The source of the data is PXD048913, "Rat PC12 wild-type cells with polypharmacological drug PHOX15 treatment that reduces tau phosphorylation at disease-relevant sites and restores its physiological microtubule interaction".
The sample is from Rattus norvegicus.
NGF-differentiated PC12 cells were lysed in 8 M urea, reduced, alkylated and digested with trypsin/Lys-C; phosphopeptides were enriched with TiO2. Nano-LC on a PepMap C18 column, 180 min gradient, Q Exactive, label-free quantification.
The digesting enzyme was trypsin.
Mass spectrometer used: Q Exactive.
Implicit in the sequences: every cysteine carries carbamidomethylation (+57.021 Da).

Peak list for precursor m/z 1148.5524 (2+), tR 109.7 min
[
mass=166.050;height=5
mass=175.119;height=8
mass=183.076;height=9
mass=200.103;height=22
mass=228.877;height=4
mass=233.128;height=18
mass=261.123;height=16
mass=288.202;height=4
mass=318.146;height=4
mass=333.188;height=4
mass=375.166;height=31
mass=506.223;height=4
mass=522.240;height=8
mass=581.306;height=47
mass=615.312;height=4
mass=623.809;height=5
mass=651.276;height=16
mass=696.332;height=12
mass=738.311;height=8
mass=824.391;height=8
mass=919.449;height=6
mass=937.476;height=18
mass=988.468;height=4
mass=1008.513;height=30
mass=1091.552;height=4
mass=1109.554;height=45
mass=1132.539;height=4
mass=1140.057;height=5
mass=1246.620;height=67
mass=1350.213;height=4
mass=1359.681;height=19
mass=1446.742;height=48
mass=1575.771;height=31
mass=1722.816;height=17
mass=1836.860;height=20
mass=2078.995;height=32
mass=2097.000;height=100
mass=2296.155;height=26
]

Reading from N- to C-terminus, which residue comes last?
Arginine, symbol R.

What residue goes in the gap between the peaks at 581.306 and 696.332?
Observed 115.026, residue mass 115.027, matched to aspartate (D).

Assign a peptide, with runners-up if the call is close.
AQPYNFESLHTALQDTFASR
ID confidence: high, 99%
Other contenders: n/a

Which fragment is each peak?
| m/z | ion |
|---|---|
| 175.119 | y(1) |
| 333.188 | y(3) |
| 581.306 | y(5) |
| 696.332 | y(6) |
| 824.391 | y(7) |
| 937.476 | y(8) |
| 1008.513 | y(9) |
| 1109.554 | y(10) |
| 1246.620 | y(11) |
| 623.809 | y(11)^2 |
| 1446.742 | y(13) |
| 1575.771 | y(14) |
| 2097.000 | y(18) |
| 200.103 | b(2) |
| 1091.552 | y(10)-18 |
| 2078.995 | y(18)-18 |
| 183.076 | b(2)-17 |
| 1140.057 | p-17^2 |
| 233.128 | internal PY-28 |
| 261.123 | internal PY |
| 375.166 | internal PYN |
| 651.276 | internal PYNFE |
| 738.311 | internal PYNFES |

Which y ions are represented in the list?
y1, y3, y5, y6, y7, y8, y9, y10, y11, y13, y14 and y18.